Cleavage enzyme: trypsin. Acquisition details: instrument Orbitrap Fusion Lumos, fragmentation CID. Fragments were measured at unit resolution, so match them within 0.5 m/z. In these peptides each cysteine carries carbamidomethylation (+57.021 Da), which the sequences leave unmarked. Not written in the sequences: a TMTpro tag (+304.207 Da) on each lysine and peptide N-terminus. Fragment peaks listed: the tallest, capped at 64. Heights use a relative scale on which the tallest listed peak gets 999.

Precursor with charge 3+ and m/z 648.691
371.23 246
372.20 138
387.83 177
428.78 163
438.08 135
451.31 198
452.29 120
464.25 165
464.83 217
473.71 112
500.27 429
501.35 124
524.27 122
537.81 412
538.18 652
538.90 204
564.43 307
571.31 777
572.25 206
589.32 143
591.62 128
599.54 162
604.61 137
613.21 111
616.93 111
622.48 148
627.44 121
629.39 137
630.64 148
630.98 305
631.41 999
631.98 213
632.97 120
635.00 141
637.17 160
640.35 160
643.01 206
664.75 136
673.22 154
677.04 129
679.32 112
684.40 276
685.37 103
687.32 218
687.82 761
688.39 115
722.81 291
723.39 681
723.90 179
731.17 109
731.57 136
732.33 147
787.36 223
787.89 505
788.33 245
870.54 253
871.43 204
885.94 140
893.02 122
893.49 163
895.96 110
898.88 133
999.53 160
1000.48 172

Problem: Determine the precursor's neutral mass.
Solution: Mass (neutral) 1943.051 Da, computed as (m/z − 1.00728) × 3.

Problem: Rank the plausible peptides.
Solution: FHLATAEWIAEPVR
How sure: 0.99
Next best: none in contention

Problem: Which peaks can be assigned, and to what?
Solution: 371.23 y(3), 500.27 y(4), 571.31 y(5), 684.40 y(6), 870.54 y(7), 999.53 y(8), 589.32 b(2), 538.18 b(7)++, 630.98 b(8)++, 687.82 b(9)++, 723.39 b(10)++, 787.89 b(11)++, 643.01 p-H2O+++, 501.35 y(4) isotope, 572.25 y(5) isotope, 685.37 y(6) isotope